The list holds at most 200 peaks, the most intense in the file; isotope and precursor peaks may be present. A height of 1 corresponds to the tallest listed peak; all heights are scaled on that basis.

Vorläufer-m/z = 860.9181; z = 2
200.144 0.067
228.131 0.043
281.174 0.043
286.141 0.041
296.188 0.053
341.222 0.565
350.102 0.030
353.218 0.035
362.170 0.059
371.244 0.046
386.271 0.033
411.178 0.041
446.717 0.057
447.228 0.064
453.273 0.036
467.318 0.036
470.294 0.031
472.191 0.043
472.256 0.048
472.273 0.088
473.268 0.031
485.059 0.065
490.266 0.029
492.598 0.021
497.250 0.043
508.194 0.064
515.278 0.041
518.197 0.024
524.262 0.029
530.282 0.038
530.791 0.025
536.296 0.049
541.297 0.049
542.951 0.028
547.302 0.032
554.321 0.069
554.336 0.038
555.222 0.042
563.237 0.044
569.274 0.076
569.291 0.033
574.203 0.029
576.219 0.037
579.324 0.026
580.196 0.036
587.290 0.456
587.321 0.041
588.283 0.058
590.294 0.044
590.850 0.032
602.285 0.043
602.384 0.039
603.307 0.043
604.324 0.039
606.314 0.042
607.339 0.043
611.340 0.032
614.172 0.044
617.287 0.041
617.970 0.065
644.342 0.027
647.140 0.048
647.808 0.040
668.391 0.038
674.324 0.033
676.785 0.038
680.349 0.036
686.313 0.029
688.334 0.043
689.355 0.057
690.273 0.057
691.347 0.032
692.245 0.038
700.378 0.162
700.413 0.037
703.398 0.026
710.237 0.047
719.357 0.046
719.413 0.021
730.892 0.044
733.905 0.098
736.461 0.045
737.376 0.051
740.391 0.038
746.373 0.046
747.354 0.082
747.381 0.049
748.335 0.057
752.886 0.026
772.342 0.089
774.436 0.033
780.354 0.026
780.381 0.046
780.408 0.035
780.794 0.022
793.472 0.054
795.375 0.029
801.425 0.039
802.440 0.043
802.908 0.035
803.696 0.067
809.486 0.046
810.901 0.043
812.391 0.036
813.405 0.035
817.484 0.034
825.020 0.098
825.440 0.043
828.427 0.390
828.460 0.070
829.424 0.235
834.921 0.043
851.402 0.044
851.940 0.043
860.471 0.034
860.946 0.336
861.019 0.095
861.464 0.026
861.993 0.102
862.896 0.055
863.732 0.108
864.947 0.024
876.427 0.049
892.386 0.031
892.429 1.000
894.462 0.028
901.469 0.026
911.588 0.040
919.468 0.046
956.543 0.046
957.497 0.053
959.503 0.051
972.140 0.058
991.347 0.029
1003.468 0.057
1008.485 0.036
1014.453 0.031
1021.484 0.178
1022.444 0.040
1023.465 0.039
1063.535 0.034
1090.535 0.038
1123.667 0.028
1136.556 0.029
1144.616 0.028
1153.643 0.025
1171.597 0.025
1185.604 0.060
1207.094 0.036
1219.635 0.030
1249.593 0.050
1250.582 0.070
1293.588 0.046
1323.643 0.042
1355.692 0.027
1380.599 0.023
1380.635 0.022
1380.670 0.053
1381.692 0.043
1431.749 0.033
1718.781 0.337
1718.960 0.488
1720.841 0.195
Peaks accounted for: y8 (892.429), b3 (341.222), b5 (587.290), y8-CH4SO (828.427), y8-CH4SO+i (829.424), parent (1720.841), y9 (1021.484), b6 (700.378), y13²⁺ (747.354), b5-H2O (569.274), a2 (200.144), y9-H2O (1003.468), y8²⁺ (446.717), y11 (1249.593), b4 (472.256), b2 (228.131), y4 (490.266), y7 (795.375), internal PGTM[Oxidation]D (518.197), y12 (1380.635)
Peptide: [Carbamidomethyl]-AVLMDLEPGTM[Oxidation]DSLR, 0.20; or [Carbamidomethyl]-AVLMDLEPGTM[Oxidation]DSIR, 0.20; or another sequence or form, 0.60

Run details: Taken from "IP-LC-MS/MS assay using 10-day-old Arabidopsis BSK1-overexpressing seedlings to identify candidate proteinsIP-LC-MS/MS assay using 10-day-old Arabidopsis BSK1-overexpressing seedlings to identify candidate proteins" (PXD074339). The sample under study is from Arabidopsis thaliana. Recorded for this sample: material: seedlings; time: 10 days; extract: anti-GFP immunoprecipitation. The protein sample was treated with trypsin for digestion. Instrument and fragmentation method: timsTOF Pro, CID.